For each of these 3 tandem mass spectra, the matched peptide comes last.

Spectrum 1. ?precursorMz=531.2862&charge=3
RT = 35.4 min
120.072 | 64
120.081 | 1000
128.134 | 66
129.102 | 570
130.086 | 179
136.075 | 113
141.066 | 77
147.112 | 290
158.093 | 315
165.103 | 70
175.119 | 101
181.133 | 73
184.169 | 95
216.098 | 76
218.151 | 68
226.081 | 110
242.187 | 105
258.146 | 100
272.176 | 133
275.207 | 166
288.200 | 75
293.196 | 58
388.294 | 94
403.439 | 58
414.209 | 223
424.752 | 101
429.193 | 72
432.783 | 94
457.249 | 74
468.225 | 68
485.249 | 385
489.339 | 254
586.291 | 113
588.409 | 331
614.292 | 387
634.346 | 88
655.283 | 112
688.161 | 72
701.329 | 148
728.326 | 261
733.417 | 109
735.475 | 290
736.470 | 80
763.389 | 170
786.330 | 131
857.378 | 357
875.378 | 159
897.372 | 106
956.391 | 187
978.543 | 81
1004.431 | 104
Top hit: [+42.0106]-RTNAENEFVTIKK, strong
Theoretical neutral mass: 1590.8366 Da; Measured neutral mass: 1590.837 Da
Matched peaks: [(120.081, "imm. F"), (129.102, "y1-H2O"), (130.086, "y1-NH3"), (147.112, "y1"), (216.098, "internal-TN"), (242.187, "internal-IK"), (272.176, "a2"), (275.207, "y2"), (388.294, "y3"), (414.209, "b3"), (429.193, "b7(2+)"), (457.249, "a4"), (468.225, "b4-NH3"), (485.249, "b4"), (489.339, "y4"), (586.291, "a5"), (588.409, "y5"), (614.292, "b5"), (728.326, "b6"), (735.475, "y6"), (857.378, "b7"), (978.543, "y8"), (1004.431, "b8")]

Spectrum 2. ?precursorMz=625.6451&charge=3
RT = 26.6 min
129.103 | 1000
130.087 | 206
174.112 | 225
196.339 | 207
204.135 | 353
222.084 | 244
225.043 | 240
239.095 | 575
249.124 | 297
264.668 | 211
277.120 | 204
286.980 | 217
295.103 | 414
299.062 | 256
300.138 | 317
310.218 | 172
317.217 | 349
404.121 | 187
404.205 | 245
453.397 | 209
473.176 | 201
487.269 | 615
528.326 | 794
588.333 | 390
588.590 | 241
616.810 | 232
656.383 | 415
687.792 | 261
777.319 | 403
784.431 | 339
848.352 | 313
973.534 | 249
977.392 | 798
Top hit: RFNEDDAELQQPQRK selected as M+1, strong
Theoretical neutral mass: 1872.9078 Da; Measured neutral mass: 1873.913 Da (M+1 peak)
Matched peaks: [(129.103, "y1-H2O"), (130.087, "y1-NH3"), (264.668, "y4(2+)"), (528.326, "y4"), (656.383, "y5"), (777.319, "b6"), (784.431, "y6"), (848.352, "b7"), (977.392, "b8")]

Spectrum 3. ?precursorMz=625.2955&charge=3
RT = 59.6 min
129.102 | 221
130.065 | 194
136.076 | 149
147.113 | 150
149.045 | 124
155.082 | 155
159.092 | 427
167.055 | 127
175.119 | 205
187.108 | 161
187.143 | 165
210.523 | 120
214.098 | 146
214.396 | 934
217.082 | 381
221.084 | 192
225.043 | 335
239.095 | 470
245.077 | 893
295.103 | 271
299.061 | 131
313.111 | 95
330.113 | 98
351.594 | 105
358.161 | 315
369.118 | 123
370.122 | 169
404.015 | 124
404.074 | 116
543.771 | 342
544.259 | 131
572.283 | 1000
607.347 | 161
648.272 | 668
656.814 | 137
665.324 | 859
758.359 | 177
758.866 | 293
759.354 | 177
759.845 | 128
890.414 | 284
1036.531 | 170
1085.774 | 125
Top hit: DEIWWGPVNKPC[+57.0215]SER selected as M+1, very strong
Theoretical neutral mass: 1871.8625 Da; Measured neutral mass: 1872.865 Da (M+1 peak)
Matched peaks: [(155.082, "internal-GP"), (159.092, "imm. W"), (175.119, "y1"), (217.082, "a2"), (245.077, "b2"), (358.161, "b3"), (543.771, "y9(2+)"), (572.283, "y10(2+)"), (648.272, "y5"), (656.814, "y11-NH3(2+)"), (665.324, "y11(2+)"), (758.359, "y12(2+)"), (758.866, "y12(2+) iso1"), (890.414, "y7")]

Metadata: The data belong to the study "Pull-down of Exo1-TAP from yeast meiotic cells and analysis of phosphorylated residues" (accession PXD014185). Sampled organism(s): Saccharomyces cerevisiae. Recorded for this sample: strain: VBD2070; material: meiotic cells; genotype: ndt80 deletion, Exo1-TAP, inducible CDC5; treatment: CDC5 induction; time: 8 h 15 min in meiosis (1 h 15 min after CDC5 induction); medium: sporulation medium; extract: Exo1-TAP pull-down, excised gel band. The digestion used trypsin. Measured on Q Exactive HF-X (HCD).